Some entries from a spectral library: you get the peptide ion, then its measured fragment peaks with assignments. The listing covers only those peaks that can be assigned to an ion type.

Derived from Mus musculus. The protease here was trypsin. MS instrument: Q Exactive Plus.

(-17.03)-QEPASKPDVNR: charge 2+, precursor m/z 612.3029
141.102 / 59 internal-PA-CO
169.097 / 78 internal-PA
175.119 / 75 y1
198.124 / 53 internal-SK-H2O
213.086 / 24 a2
216.134 / 257 internal-SK
238.118 / 49 internal-PAS-H2O
241.082 / 29 b2
256.129 / 170 internal-PAS
272.137 / 16 y2-NH3
289.162 / 31 y2
320.124 / 24 b3-H2O
338.134 / 187 b3
364.707 / 25 y6 2+
381.178 / 12 a4
384.224 / 141 internal-PASK
388.230 / 244 y3
408.225 / 21 y7 2+
409.172 / 77 b4
468.209 / 28 a5
478.194 / 20 b5-H2O
483.261 / 20 y9-H2O 2+
492.267 / 177 y9 2+
496.204 / 43 b5
503.258 / 33 y4
583.282 / 43 y5-NH3
600.310 / 999 y5
603.795 / 11 p-NH3 2+
606.286 / 10 b6-H2O
728.404 / 137 y6
797.432 / 19 y7-H2O
798.418 / 22 y7-NH3
815.436 / 185 y7
836.374 / 27 b8
886.472 / 72 y8
983.525 / 12 y9
Posterior probability: 99%

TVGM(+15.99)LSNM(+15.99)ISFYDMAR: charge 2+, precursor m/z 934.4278
173.129 / 245 a2
175.119 / 212 y1
201.123 / 145 b2
205.064 / 595 internal-GM(+15.99)
258.144 / 324 b3
377.193 / 221 y3
492.221 / 500 y4
802.353 / 217 y6
889.389 / 999 y7
1002.466 / 604 y8
1286.578 / 570 y11-CH4SO
1350.587 / 698 y11
Posterior probability: 90%